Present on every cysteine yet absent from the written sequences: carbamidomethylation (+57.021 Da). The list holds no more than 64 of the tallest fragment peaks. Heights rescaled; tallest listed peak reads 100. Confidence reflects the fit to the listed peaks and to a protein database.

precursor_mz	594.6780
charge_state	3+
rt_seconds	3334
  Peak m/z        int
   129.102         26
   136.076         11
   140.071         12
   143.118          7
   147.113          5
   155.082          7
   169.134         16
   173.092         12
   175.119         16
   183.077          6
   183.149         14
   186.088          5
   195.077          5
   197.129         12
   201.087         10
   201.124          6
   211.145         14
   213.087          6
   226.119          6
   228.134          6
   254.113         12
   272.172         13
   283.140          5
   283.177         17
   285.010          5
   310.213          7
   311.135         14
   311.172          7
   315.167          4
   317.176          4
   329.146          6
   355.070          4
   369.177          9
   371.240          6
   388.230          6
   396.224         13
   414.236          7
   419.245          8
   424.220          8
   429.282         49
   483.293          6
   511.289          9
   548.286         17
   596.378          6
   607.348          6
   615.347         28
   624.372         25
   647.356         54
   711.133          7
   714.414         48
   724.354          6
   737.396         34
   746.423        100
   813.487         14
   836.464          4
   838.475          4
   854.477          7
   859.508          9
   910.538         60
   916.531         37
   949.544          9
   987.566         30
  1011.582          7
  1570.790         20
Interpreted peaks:
y1 +K 147.11
y4 +PGK 429.28
y6 +GE 615.35
y7 +V 714.41
y8 +V 813.49
y9 +P 910.54
y10 +T 1011.58
b2 +PL 211.15
b3 +V 310.21
b5 +SN 511.29
b6 +L 624.37
y1-H2O 129.10
b6-NH3 607.35
b8-H2O 854.48
a2 183.15
a5 483.29
a6 596.38
internal PGK 283.18
internal SNL 315.17
internal LVSN 414.24
Match: PLVSNLFTPVVGEPGKK
ID confidence: 99%
Calculated mass: 1781.0087 Da | Intensity explained: 38% | Cleavages seen: 11 of 16 | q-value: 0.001 | Specificity: one end was not made by the enzyme

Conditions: The sample was prepared from Schistosoma mansoni. Experimental condition: material: esophageal fragment; time: adult, 45 days after mouse infection. Protein cleavage by trypsin.